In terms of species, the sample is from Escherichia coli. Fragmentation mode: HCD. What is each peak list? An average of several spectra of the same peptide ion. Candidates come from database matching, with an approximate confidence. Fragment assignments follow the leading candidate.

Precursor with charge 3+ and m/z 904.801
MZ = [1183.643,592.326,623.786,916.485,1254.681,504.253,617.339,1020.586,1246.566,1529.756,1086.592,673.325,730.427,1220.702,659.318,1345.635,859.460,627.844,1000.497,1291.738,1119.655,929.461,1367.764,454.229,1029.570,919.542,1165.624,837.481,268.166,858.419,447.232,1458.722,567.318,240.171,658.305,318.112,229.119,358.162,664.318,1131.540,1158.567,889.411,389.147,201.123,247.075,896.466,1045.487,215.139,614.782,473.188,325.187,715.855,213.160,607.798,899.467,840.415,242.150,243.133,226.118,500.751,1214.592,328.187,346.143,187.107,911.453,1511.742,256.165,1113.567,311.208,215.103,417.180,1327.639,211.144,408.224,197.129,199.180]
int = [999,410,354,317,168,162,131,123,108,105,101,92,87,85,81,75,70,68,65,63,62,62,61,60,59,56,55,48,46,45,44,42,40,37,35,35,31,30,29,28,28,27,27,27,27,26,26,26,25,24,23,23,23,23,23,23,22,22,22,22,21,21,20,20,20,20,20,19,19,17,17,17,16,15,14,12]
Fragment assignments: 1183.643 (y12); 592.326 (y12^2); 623.786 (b12^2); 916.485 (y9); 1254.681 (y13); 504.253 (y5); 617.339 (y6); 1246.566 (b12); 1529.756 (b15); 1086.592 (y11); 673.325 (b13^2); 730.427 (y7); 1345.635 (b13); 859.460 (y8); 627.844 (y13^2); 1000.497 (b10); 929.461 (b9); 1367.764 (y14); 454.229 (int. PGIGE); 1029.570 (y10); 1165.624 (y12-H2O); 268.166 (int. PGI); 858.419 (b8); 447.232 (y4); 1458.722 (b14); 567.318 (int. PGIGEI); 658.305 (b6); 318.112 (int. AMD); 229.119 (b2); 358.162 (b3); 664.318 (b13-H2O^2); 1131.540 (b11); 389.147 (int. AAMD); 201.123 (a2); 247.075 (int. MD); 215.139 (int. EI-CO); 614.782 (b12-H2O^2); 473.188 (b4); 325.187 (int. PGIG); 213.160 (int. VL); 899.467 (y9-NH3); 840.415 (b8-H2O); 242.150 (int. VAA); 243.133 (int. EI); 226.118 (int. APG); 500.751 (b10^2); 328.187 (int. DVL); 346.143 (int. MDV); 187.107 (int. DV-CO); 911.453 (b9-H2O); 1511.742 (b15-H2O); 215.103 (int. DV); 417.180 (int. AMDV)
Suggested sequence: LN[Deamidated]EDGKTVAAMDVLAPGIGEIIGGSQR, firm, 99%
Modifications: deamidation on N2; Monoisotopic mass: 2711.3800 Da; Intensity explained: 84%; Backbone bonds with an ion: 20 of 26; Taxon: Escherichia coli; Residues whose order the peaks leave open: L1-N2, G5-K6, T7-V8, G24-R27